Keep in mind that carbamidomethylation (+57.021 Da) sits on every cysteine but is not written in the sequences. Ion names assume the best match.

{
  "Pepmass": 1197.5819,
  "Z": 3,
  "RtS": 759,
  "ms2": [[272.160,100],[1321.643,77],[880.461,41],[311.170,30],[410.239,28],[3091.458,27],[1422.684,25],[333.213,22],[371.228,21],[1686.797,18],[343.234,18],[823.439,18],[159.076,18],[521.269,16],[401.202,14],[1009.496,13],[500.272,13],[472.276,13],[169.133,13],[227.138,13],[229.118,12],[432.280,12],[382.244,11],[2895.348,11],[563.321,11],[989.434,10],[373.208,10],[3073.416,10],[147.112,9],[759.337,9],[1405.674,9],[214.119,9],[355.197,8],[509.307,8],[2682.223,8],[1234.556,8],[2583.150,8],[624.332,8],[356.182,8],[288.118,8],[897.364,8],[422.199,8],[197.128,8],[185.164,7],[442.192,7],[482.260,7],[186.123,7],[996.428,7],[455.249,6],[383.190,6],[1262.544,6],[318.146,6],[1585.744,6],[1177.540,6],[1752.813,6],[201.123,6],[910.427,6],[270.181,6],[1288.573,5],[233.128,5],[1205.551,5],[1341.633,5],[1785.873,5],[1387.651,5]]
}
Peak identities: {"y1 +K": 147.112, "y3 +SV": 333.213, "y4 +V": 432.280, "y5 +M": 563.321, "y7 +PY": 823.439, "y8 +G": 880.461, "y9 +E": 1009.496, "y12 +PSQ": 1321.643, "y13 +T": 1422.684, "y14 +Y": 1585.744, "y15 +T": 1686.797, "y16 +V": 1785.873, "y22++": 1177.540, "y23++ +N": 1234.556, "y24 +D": 2583.150, "y25 +V": 2682.223, "y25++": 1341.633, "y27 +NV": 2895.348, "y29 +PV": 3091.458, "b2 +TG": 159.076, "b3 +L": 272.160, "b4 +V": 371.228, "b5 +E": 500.272, "y13-NH3": 1405.674, "y29-H2O": 3073.416, "b5-H2O": 482.260, "a4": 343.234, "a5": 472.276, "internal PV-CO": 169.133, "internal VN-CO": 186.123, "internal PV": 197.128, "internal TV": 201.123, "internal VN": 214.119, "internal VE": 229.118, "internal GLV": 270.181, "internal PVN": 311.170, "internal GPY": 318.146, "internal PVNV": 410.239, "internal PSQE": 442.192, "internal PVNVV": 509.307, "internal PVNVVD": 624.332}
Candidate: TGLVEPVNVVDNGDGTHTVTYTPSQEGPYMVSVK
Probability: 0.99
Competing matches: none in contention
Modified residues: none
Theoretical neutral mass: 3589.7246 Da
Precursor error: -0.2 ppm
Bonds covered: 21 of 33
Neutral mass: 3589.724 Da

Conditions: Protease for the digest: trypsin. Acquisition was done on Orbitrap Fusion Lumos.